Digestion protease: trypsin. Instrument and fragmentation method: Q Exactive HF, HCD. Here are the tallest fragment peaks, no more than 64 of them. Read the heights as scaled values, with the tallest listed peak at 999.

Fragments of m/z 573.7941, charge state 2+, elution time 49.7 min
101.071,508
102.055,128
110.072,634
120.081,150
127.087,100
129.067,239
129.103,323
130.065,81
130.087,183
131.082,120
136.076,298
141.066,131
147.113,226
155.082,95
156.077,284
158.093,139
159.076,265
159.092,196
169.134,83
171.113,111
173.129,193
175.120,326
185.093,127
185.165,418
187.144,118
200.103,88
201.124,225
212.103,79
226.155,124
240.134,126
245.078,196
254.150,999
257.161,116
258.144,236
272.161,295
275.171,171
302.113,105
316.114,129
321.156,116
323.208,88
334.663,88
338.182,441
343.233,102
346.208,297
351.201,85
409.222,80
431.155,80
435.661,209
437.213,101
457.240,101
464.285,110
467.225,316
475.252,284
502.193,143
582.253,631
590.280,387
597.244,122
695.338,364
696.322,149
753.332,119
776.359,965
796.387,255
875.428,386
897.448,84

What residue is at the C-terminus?
K = lysine.

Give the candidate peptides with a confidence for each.
* ASLVWDEAQK, very high, 99%

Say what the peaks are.
101.071: Imm-Q, 102.055: Imm-E, 129.103: y_1-H2O, 130.087: y_1-NH3, 131.082: a_2, 141.066: b_2-H2O, 147.113: y_1, 159.076: b_2, 159.092: Imm-W, 254.150: b_3-H2O, 257.161: y_2-H2O, 258.144: y_2-NH3, 272.161: b_3, 275.171: y_2, 316.114: internal-DEA, 346.208: y_3, 431.155: internal-WDE, 457.240: y_4-H2O, 475.252: y_4, 502.193: internal-WDEA, 590.280: y_5, 776.359: y_6, 875.428: y_7

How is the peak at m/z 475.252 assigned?
That peak, m/z 475.252, is y_4: the last 4 residues (EAQK), charge 1+.